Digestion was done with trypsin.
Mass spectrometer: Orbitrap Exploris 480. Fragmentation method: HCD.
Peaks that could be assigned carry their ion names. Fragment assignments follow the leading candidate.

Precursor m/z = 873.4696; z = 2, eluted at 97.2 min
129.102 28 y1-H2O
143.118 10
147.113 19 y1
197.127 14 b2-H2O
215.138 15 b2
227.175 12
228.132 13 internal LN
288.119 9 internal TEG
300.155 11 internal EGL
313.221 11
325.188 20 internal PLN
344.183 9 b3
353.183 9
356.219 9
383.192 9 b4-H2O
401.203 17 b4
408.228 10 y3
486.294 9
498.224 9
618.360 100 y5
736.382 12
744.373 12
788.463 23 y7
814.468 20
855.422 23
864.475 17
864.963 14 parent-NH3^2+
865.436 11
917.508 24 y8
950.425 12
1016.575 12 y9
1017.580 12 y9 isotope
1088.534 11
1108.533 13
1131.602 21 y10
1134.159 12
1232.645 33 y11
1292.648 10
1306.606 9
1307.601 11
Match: LTEGLTDVEGIPLNFK, firm
Modifications: none
Calculated mass: 1744.9247 Da
Precursor mass error: -0.0 ppm
Share of listed intensity explained: 63%
Measured neutral mass: 1744.925 Da
Stretches of unproven order: L1-T2, G10-I11, P12-L13, N14-F15